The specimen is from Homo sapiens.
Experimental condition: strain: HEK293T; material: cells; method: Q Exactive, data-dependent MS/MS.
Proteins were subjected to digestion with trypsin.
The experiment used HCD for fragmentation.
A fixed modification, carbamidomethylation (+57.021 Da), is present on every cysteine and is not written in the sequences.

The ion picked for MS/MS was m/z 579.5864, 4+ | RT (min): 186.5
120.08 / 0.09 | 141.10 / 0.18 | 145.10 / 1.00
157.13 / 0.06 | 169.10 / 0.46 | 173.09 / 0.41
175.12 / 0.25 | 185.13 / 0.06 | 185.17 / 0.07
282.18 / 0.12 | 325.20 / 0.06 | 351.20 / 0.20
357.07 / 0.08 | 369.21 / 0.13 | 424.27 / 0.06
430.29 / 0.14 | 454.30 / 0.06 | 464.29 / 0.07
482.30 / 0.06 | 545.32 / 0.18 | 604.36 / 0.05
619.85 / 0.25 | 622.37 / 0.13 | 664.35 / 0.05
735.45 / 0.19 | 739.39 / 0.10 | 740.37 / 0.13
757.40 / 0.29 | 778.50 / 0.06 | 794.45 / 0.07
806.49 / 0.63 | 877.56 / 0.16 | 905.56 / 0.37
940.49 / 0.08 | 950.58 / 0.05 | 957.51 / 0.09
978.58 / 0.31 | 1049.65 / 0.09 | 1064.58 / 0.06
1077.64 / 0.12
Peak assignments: y1 (175.12) | y3 (430.29) | y4 (545.32) | y6 (757.40) | y8 (957.51) | y11^2 (619.85) | b2 (173.09) | b8 (794.45) | b10 (978.58) | b11 (1077.64) | y6-H2O (739.39) | y6-NH3 (740.37) | y8-NH3 (940.49) | a2 (145.10) | a10 (950.58) | a11 (1049.65) | int(AP-CO) (141.10) | int(LA-CO) (157.13) | int(AP) (169.10) | int(LA) (185.13) | int(PAI) (282.18) | int(PAR) (325.20) | int(PAIS) (369.21) | int(PARV) (424.27) | int(PTLAV) (482.30) | int(PARVPT) (622.37)
Candidate: TAPARVPTLAVPAISLPDDVRR
Confidence in the match: strong
Modified residues: none
Elemental formula: C102H175N31O30
Monoisotopic mass: 2314.3121 Da
Precursor error: +1.9 ppm
Matched intensity: 70%
Cleavages seen: 9 of 21
From protein: DNA (cytosine-5)-methyltransferase 1 (DNMT1, P26358)
Observed mass: 2314.316 Da